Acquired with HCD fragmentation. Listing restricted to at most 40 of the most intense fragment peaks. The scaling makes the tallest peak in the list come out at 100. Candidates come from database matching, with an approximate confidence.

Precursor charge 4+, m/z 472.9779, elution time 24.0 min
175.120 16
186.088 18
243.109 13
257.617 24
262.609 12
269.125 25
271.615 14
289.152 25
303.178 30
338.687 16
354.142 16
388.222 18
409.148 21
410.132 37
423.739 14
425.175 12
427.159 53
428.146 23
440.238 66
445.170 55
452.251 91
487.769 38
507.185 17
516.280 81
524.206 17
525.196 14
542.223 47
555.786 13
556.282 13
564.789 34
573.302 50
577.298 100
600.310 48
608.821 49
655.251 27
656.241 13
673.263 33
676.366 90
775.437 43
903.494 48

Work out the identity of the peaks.
- y1, 175.12
- b2, 186.09
- int. ANG, 243.11
- y4 2+, 289.15
- y2, 303.18
- y5 2+, 338.69
- y6 2+, 388.22
- y7 2+, 423.74
- b5-H2O, 427.16
- b5-NH3, 428.15
- y3, 440.24
- b5, 445.17
- y8 2+, 452.25
- y9 2+, 487.77
- y10 2+, 516.28
- b6-NH3, 525.20
- b6, 542.22
- y11-NH3 2+, 564.79
- y11 2+, 573.30
- y4, 577.30
- y12-NH3 2+, 600.31
- y12 2+, 608.82
- b7-H2O, 655.25
- b7-NH3, 656.24
- b7, 673.26
- y5, 676.37
- y6, 775.44
- y8, 903.49

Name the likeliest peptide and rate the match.
1. QGDGSPMANGAGAVVHHQR	confident

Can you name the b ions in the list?
b2, b5, b6 and b7.